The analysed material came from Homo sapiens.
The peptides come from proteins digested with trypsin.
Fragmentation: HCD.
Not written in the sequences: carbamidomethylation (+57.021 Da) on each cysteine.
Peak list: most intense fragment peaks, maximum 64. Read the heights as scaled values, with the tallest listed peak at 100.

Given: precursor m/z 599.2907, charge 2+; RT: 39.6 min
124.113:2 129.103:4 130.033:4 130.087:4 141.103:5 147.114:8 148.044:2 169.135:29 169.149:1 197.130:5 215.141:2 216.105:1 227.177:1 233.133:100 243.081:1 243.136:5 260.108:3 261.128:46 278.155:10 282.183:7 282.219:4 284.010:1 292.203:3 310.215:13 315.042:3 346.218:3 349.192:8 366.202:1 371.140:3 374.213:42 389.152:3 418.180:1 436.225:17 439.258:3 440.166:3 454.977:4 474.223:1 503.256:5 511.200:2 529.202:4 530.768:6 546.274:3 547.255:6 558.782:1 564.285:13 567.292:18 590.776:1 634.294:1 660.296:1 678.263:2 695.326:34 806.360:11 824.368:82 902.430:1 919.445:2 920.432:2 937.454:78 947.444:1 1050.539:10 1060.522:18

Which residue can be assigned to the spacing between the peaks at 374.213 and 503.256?
That is a gap of 129.043, so it matches glutamate (E) (residue mass 129.043).

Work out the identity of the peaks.
y(1)+ +K 147.114, y(2)+ +M 278.155, y(3)+ +A 349.192, y(4)+ +S 436.225, y(5)+ +Q 564.285, y(6)+ +M 695.326, y(7)+ +E 824.368, y(8)+ +I 937.454, y(9)+ +L 1050.539, b(2)+ +M[Oxidation]L 261.128, b(3)+ +I 374.213, b(4)+ +E 503.256, b(5)+ +M 634.294, b(8)+ +QSA 920.432, y(1)-H2O+ 129.103, y(1)-NH3+ 130.087, y(5)-H2O+ 546.274, y(5)-NH3+ 547.255, y(7)-H2O+ 806.360, y(8)-H2O+ 919.445, b(2)-CH4SO+ 197.130, b(3)-CH4SO+ 310.215, b(4)-CH4SO+ 439.258, a(2)+ 233.133, a(3)+ 346.218, prec-CH4SO++ 567.292, prec-NH3++ 590.776, IE-CO internal 215.141, LI internal 227.177, IE internal 243.136, MQ internal 260.108, EMQ-H2O internal 371.140, EMQ internal 389.152, MQSA internal 418.180

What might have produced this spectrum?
{"M[Oxidation]LIEMQSAMK": "99%"}

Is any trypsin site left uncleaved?
No, none.

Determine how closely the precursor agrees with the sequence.
Referenced to the computed m/z of 599.2874, the error is +5.4 ppm.